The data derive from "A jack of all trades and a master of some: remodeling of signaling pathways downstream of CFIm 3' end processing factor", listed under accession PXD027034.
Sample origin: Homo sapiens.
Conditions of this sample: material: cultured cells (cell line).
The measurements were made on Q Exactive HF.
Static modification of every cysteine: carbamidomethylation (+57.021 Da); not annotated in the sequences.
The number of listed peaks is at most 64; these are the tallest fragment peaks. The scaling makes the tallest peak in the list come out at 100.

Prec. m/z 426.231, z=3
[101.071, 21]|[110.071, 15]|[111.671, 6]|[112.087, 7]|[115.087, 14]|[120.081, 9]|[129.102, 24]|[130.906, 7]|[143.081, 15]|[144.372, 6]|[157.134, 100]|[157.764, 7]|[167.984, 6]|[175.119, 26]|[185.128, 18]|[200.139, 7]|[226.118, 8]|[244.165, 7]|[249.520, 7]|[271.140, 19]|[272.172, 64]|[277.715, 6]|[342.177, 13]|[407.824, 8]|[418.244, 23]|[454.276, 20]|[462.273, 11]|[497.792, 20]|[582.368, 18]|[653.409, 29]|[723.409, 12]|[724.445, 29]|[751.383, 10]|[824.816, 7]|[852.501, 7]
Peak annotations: none made
Candidates, best first: no confident match